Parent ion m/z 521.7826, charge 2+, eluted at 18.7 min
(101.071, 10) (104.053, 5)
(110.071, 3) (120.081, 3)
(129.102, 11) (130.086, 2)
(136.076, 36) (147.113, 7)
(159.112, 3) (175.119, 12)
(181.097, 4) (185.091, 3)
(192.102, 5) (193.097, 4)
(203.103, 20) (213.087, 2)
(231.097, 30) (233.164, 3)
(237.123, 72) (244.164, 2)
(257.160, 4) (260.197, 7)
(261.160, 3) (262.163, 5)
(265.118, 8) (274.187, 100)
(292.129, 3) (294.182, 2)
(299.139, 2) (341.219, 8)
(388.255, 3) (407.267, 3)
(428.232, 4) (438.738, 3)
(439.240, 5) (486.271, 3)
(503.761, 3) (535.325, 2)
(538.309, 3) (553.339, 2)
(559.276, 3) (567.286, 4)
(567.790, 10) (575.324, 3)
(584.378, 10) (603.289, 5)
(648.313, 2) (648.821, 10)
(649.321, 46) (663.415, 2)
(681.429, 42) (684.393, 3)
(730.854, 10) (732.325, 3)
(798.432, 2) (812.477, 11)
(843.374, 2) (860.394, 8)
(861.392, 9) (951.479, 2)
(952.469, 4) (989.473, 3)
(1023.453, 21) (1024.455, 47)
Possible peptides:
1. TEMPPVIQK - 99%
PTMs: none
Molecular formula: C46H79N11O14S
Theoretical neutral mass: 1041.5529 Da
Intensity explained: 26%
Order not shown by the fragments: T1-E2, I7-Q8
Interpreted peaks:
  101.071 immonium Q
  104.053 immonium M
  129.102 y1-18
  130.086 y1-17
  147.113 y1
  203.103 a2
  213.087 b2-18
  231.097 b2
  244.164 y4(2+)
  257.160 y2-18
  294.182 PPV internal
  341.219 y6(2+)
  388.255 y3
  407.267 PPVI internal
  535.325 PPVIQ internal
  584.378 y5
  681.429 y6
  812.477 y7

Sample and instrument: The sample analysed here came from Akkermansia muciniphila ATCC BAA-835. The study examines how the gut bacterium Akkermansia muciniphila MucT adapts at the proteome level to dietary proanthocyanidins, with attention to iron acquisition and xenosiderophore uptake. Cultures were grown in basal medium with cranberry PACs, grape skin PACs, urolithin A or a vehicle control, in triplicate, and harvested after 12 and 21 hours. The sample: strain: MucT (ATCC BAA-835); material: cells; medium: basal medium; treatment: vehicle control; time: 12 h. The protease here was trypsin. Spectra from Orbitrap Exploris 480, fragmentation method HCD.